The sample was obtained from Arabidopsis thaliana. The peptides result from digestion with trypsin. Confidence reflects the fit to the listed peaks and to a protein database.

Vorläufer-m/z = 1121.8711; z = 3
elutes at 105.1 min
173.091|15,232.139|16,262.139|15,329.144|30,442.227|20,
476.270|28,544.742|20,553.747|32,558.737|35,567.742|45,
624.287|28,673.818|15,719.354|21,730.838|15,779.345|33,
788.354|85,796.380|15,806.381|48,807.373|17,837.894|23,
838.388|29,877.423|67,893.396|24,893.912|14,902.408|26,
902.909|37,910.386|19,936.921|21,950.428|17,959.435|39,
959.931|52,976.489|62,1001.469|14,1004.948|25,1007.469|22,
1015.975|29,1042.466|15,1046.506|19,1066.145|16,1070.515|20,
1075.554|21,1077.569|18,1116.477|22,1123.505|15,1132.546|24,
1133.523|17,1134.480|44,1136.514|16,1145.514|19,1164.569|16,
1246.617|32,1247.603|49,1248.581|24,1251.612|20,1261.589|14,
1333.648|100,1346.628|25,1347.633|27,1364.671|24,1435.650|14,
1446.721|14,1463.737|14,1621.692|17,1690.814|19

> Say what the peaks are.
262.14 (y2 +DK), 476.27 (y4 +TL), 719.35 (y6 +NE), 806.38 (y7 +S), 877.42 (y8 +A), 976.49 (y9 +V), 1075.55 (y10 +V), 1246.62 (y12 +GN), 1333.65 (y13 +S), 329.14 (b4), 442.23 (b5 +I), 910.39 (b9), 1134.48 (b11 +SH), 567.74 (b11^2), 624.29 (b12^2 +I), 1346.63 (b13 +V), 673.82 (b13^2), 730.84 (b14^2 +N), 788.35 (b15^2 +D), 837.89 (b16^2 +V), 902.41 (b17^2 +E), 959.44 (b18^2 +N), 1015.98 (b19^2 +I), 1116.48 (b11-H2O), 558.74 (b11-H2O^2), 779.35 (b15-H2O^2), 893.40 (b17-H2O^2), 950.43 (b18-H2O^2), 1136.51 (b22-NH3^2), 1435.65 (b28-H2O^2), 173.09 (a2), 902.91 (b17^2 iso1), 959.93 (b18^2 iso1), 1347.63 (b13 iso1)

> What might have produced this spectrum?
EAAGISHEDSHIVNDVENISGNVVASNETLDK
Conf.: 99%
Other possibilities: n/a